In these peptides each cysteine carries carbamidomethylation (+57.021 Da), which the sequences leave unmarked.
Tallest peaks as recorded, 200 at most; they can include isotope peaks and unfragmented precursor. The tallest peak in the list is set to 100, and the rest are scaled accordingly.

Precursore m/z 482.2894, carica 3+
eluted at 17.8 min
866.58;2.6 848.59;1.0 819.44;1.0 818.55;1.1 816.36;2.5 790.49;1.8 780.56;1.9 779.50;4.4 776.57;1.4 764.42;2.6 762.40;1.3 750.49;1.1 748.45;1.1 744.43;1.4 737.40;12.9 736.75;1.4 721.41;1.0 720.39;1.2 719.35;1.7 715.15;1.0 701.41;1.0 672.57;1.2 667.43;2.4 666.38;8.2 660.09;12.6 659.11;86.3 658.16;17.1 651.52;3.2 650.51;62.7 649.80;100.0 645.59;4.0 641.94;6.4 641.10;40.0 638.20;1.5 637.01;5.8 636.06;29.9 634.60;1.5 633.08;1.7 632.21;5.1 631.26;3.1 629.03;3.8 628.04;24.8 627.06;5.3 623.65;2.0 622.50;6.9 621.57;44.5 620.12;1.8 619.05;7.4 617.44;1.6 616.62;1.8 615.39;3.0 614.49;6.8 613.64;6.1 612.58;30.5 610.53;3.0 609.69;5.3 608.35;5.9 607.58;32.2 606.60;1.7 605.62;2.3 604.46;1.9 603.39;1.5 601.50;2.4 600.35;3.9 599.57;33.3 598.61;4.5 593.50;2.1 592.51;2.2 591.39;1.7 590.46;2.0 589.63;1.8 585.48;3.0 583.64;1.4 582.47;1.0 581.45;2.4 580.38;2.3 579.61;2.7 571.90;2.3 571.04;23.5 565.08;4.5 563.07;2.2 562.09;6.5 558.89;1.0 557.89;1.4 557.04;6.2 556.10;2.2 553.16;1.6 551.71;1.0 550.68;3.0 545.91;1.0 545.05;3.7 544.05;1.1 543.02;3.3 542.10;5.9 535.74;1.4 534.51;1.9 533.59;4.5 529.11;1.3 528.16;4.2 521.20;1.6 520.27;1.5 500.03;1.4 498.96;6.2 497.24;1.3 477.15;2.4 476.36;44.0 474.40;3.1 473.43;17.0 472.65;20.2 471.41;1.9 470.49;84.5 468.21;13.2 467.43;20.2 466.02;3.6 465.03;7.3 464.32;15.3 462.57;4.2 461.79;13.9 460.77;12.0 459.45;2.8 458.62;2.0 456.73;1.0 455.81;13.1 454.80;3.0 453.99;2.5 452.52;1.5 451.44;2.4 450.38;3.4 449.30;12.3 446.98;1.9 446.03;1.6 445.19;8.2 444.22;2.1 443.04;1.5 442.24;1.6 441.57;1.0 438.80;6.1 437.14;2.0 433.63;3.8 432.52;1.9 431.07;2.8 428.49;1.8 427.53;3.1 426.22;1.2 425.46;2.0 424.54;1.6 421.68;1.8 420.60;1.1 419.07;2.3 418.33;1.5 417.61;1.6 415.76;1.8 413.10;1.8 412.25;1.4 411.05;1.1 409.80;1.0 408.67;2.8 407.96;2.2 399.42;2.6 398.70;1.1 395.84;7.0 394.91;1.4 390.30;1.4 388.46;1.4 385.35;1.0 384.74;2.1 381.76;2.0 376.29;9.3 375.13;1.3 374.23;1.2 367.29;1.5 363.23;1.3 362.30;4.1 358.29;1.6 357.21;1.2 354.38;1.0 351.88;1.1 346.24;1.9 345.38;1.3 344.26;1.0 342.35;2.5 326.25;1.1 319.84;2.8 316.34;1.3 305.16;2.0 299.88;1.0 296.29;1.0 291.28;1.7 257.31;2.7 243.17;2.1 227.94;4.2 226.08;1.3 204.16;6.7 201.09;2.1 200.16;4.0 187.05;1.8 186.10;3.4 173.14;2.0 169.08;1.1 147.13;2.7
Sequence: LSRRLGISLSGTGK [almost certain]
Modifications: none
Error: -4.0 ppm
Explained intensity: 25%
Precursor neutral mass: 1443.846 Da
Order not shown by the fragments: L1-L9
Marked peaks:
147.13 y1
204.16 y2
362.30 y4
363.23 y4 13C
449.30 y5
450.38 y5 13C
476.36 prec-18(3+)
571.04 b11(2+)
612.58 b12-18(2+)
621.57 b12(2+)
641.10 b13-18(2+)
649.80 b13(2+)
666.38 y13(2+) or b6-17

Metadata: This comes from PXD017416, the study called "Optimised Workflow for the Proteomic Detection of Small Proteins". Origin (species): Bacillus subtilis subsp. subtilis str. 168. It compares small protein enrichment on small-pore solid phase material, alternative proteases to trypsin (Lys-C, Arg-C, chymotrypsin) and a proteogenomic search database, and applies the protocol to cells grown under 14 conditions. Experimental condition: strain: 168 trp+; material: cells (intracellular proteins); extract: Lys-C digest; method: LTQ Orbitrap Elite, CID. The peptides come from proteins digested with trypsin. Precursors were fragmented using CID. MS2 resolution: low (0.5 m/z tolerance).